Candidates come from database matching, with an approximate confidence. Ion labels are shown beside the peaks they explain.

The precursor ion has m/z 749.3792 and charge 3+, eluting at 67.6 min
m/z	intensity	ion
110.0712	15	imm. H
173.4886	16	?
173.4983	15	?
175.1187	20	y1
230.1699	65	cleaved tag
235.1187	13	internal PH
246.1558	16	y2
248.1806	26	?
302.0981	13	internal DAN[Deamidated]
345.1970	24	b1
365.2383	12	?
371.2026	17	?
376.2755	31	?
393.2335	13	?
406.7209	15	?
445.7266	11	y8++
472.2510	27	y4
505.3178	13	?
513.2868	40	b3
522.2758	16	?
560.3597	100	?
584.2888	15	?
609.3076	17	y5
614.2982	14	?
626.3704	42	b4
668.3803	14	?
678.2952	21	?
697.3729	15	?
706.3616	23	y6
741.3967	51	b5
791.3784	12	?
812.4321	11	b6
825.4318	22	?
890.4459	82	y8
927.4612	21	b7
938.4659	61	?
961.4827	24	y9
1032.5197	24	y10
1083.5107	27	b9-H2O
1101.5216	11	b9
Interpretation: [TMT6plex]-DPALDAN[Deamidated]SSLAAPSPHPEAR
Confidence: 99%
Runners-up: none in contention
Molecular formula: C93[13C]4H153N26[15N]O34
Explained intensity: 56%
Observed mass: 2245.116 Da
Residues the ladder does not order: P2-A3, P13-S14, P17-E18

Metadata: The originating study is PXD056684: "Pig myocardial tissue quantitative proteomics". Derived from Sus scrofa domesticus. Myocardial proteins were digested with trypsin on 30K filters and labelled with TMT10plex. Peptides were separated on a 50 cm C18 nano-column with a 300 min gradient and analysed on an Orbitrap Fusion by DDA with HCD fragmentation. Recorded for this sample: strain: Large White; material: myocardial tissue. Proteins were proteolysed with trypsin. Instrument = Orbitrap Fusion; fragmentation = HCD.